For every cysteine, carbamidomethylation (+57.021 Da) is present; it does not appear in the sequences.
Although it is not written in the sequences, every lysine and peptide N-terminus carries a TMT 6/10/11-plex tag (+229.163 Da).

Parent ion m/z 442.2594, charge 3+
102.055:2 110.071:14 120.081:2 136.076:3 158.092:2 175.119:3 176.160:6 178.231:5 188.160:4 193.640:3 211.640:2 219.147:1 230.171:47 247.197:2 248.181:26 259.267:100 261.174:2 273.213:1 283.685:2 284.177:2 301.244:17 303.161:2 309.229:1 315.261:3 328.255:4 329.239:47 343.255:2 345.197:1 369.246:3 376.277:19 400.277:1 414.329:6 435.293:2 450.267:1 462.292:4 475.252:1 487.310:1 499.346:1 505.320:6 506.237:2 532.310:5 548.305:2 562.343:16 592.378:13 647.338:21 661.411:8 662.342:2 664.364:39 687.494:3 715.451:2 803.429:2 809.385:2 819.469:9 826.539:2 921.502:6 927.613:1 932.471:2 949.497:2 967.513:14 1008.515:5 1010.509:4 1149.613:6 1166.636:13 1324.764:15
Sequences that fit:
1) RYDVGEK	99%
Modified residues: only the fixed ones | Backbone bonds with an ion: 5 of 6 | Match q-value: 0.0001 | Observed mass: 1323.756 Da | Order not shown by the fragments: Y2-D3
Marked peaks: 102.055 (imm(E)), 136.076 (imm(Y)), 193.640 (b1²⁺), 230.171 (tag ion), 376.277 (y1), 475.252 (b6²⁺), 487.310 (y2-H2O), 505.320 (y2), 532.310 (b2-NH3), 562.343 (y3), 647.338 (b3-NH3), 661.411 (y4), 664.364 (b3), 803.429 (b5-NH3), 921.502 (a6), 932.471 (b6-NH3), 949.497 (b6), 1324.764 (p)

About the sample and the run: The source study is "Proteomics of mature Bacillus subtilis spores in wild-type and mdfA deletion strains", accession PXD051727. In terms of species, the sample is from Bacillus subtilis PY79. Sample conditions: strain: PY79; material: mature spores; extract: high pH reversed-phase peptide fraction; fraction: 6. Enzyme: trypsin. Which instrument? Orbitrap Fusion.